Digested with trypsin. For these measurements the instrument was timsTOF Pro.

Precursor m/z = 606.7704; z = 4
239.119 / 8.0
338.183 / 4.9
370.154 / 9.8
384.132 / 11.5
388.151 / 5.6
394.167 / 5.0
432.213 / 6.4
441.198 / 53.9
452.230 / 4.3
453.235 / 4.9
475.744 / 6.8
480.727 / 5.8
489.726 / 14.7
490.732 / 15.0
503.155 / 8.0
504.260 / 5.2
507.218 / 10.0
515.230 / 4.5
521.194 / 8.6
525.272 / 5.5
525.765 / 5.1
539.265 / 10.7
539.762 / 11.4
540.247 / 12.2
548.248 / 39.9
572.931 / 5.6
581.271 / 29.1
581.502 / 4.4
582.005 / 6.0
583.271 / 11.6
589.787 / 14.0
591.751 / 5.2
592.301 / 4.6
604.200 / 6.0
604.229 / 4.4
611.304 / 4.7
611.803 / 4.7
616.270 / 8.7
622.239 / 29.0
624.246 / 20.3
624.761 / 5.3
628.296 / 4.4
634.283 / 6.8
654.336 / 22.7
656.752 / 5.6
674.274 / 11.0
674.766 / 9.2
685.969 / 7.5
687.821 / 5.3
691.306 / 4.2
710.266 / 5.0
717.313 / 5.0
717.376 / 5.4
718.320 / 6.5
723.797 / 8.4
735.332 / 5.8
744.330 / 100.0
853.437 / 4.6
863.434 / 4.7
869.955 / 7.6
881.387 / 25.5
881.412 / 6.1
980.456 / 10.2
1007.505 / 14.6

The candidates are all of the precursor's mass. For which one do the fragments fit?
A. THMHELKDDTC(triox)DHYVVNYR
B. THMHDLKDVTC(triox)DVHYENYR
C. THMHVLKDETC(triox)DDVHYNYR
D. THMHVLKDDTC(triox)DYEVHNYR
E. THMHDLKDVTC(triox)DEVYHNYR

Selected: B, THMHDLKDVTC(triox)DVHYENYR.

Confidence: 0.90
Fragment assignments: y_2+ (338.183); b_3+ (370.154); internal MHD (384.132); b_7++ (432.213); y_6++ (441.198); y_3+ (452.230); b_8-H2O++ (480.727); b_8++ (489.726); y_7++ (490.732); internal C(triox)DVH (503.155); b_4+ (507.218); b_13+++ (515.230); internal HMHD (521.194); b_9++ (539.265); b_9++ iso1 (539.762); y_8++ (548.248); y_4+ (581.271); y_18++++ (581.502); b_10++ (589.787); b_5-H2O+ (604.229); b_5+ (622.239); y_10++ (674.274); b_6-H2O+ (717.313); y_11++ (723.797); b_6+ (735.332); y_5+ (744.330); b_7+ (863.434); y_6+ (881.387); y_7+ (980.456)